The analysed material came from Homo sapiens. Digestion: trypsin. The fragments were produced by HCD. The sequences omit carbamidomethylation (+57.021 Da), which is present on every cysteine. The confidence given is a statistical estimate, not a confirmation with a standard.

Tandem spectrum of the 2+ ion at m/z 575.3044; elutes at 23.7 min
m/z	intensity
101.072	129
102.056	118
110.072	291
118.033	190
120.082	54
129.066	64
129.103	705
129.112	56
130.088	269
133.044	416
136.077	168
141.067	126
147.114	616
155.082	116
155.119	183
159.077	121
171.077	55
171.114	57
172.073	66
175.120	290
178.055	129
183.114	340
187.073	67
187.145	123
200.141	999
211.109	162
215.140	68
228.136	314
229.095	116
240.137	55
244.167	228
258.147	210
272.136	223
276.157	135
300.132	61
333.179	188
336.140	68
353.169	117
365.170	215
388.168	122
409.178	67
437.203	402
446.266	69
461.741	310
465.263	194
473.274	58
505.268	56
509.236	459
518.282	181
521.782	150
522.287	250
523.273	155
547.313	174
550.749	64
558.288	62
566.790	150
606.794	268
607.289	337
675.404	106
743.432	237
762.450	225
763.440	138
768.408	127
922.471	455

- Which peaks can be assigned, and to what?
  102.056 [imm E] | 129.103 [y1-18] | 130.088 [y1-17] | 133.044 [imm C(cam)] | 147.114 [y1] | 200.141 [a2] | 211.109 [b2-17] | 228.136 [b2] | 258.147 [y2-18] | 276.157 [y2] | 333.179 [y3] | 388.168 [b3] | 446.266 [y4] | 461.741 [y8(2+)] | 518.282 [y9(2+)] | 547.313 [y5] | 566.790 [prec-17(2+)] | 675.404 [y6] | 922.471 [y8]

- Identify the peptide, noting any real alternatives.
  NLCSKTIGEK (confidence 99%)

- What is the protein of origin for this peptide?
  Serine--tRNA ligase, cytoplasmic (SARS1, P49591), residues 58 to 67.

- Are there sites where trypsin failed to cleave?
  1 altogether: after K5.